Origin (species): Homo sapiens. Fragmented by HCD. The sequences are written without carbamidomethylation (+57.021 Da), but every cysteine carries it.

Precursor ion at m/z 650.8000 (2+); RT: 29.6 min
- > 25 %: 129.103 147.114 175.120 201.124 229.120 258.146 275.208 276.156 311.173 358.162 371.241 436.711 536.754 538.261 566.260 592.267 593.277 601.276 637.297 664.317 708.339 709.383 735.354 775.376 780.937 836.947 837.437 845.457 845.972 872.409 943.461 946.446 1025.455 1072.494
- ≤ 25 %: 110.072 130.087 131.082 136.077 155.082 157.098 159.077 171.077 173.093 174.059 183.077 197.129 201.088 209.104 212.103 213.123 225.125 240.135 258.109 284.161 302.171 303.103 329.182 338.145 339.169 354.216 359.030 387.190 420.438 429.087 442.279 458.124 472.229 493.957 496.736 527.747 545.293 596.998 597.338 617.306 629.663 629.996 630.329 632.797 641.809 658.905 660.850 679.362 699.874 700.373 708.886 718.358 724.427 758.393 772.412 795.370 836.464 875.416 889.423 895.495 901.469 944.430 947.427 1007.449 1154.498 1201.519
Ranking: {"VEEAHAASTEEK": 0.90}
Modified residues: none
Chemical formula: C53H85N15O23
Theoretical neutral mass: 1299.5943 Da
Share of listed intensity explained: 58%
From protein: m7GpppX diphosphatase (DCPS, Q96C86)
Location: 17-28
Measured neutral mass: 1299.585 Da
Residues the ladder does not order: T9-E10
Ion assignments:
mz,ion
110.072,immonium H
129.103,y1-H2O
130.087,y1-NH3
131.082,AS-CO internal
147.114,y1
159.077,AS internal
173.093,EA-CO internal
183.077,EA-H2O internal
201.088,EA internal
201.124,a2
209.104,AH internal
229.120,b2
258.146,y2-H2O
276.156,y2
338.145,EAH internal
358.162,b3
387.190,y3-H2O
436.711,y8²⁺
472.229,y9²⁺
527.747,y10-H2O²⁺
536.754,y10²⁺
538.261,a5
566.260,b5
592.267,y11-H2O²⁺
593.277,y5
601.276,y11²⁺
637.297,b6
641.809,parent-H2O²⁺
664.317,y6
708.339,b7
735.354,y7
795.370,b8
872.409,y8
943.461,y9
1007.449,b10-H2O
1025.455,b10
1072.494,y10
1154.498,b11